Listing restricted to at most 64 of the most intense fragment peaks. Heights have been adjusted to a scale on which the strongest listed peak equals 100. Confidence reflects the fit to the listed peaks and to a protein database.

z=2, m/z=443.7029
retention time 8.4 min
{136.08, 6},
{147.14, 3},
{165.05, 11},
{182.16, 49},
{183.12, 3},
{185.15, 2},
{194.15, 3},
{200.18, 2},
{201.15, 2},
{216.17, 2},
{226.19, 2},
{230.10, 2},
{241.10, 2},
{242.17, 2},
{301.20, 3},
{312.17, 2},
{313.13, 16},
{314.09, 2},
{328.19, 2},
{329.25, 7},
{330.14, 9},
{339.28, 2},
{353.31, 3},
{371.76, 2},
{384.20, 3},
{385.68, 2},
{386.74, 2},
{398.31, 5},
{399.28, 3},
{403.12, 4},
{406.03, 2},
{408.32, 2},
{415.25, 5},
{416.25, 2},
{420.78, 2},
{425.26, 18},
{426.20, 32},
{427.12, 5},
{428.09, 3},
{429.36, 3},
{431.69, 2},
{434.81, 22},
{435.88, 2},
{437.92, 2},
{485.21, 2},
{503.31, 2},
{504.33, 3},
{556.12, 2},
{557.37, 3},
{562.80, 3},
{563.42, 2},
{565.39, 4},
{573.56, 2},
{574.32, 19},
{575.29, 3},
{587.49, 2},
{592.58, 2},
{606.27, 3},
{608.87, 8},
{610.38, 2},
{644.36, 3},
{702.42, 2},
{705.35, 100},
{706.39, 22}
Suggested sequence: KASDTAMY
How sure: confident
Lower-ranked matches: n/a
Mods: none
Molecular formula: C37H59N9O14S
Monoisotopic mass: 885.3902 Da
Mass error: +1.2 ppm
Matched intensity: 58%
Bond coverage: 4 of 7
Residues the ladder does not order: K1-A2, S3-T5
Interpreted peaks:
705.35,b7
182.16,y1
706.39,b7 isotope
434.81,prec-H2O++
574.32,b6
313.13,y2
165.05,y1-NH3
136.08,imm(Y)
575.29,b6 isotope
557.37,b6-NH3
503.31,b5
200.18,b2

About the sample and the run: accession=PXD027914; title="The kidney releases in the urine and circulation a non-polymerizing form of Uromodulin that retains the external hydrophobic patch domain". The sample is from Homo sapiens. Experimental condition: method: Orbitrap Fusion Lumos, chymotrypsin digest, CID. Protease: chymotrypsin. The technique used to fragment the peptides was CID. Fragment masses are of low resolution, good to about 0.5 m/z.